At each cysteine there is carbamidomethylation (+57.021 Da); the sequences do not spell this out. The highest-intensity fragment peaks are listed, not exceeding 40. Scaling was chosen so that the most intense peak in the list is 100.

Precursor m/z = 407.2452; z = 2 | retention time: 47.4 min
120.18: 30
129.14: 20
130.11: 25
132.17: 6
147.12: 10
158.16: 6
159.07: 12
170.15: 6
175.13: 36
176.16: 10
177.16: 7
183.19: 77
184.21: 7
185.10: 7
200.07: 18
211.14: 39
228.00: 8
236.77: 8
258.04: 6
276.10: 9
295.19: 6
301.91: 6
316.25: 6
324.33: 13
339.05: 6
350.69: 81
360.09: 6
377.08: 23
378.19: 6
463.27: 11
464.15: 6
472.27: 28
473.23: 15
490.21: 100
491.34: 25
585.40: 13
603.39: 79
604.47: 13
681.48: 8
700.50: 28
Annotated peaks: 490.21: y4; 350.69: y6++; 603.39: y5; 183.19: a2; 211.14: b2; 175.13: y1; 700.50: y6; 472.27: y4-H2O; 491.34: y4 isotope; 585.40: y5-H2O; 324.33: b3; 604.47: y5 isotope; 276.10: y2; 258.04: y2-H2O; 158.16: y1-NH3
Match: LPIVDTR
Confidence: 0.98
Other contenders: none
Mods: none; Chemical formula: C36H64N10O11; Intensity explained: 67%; Bonds covered: 5 of 6; Observed mass: 812.476 Da; Stretches of unproven order: V4-D5

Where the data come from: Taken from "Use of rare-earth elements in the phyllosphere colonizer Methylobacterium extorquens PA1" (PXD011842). The sample derives from Methylorubrum extorquens PA1. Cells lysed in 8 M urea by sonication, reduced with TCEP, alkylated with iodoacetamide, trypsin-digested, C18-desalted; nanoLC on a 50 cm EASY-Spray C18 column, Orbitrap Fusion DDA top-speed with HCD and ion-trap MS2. Digestion enzyme: trypsin. Peptides were fragmented with HCD and the spectra were recorded on Orbitrap Fusion. Fragments were measured at unit resolution, so match them within 0.5 m/z.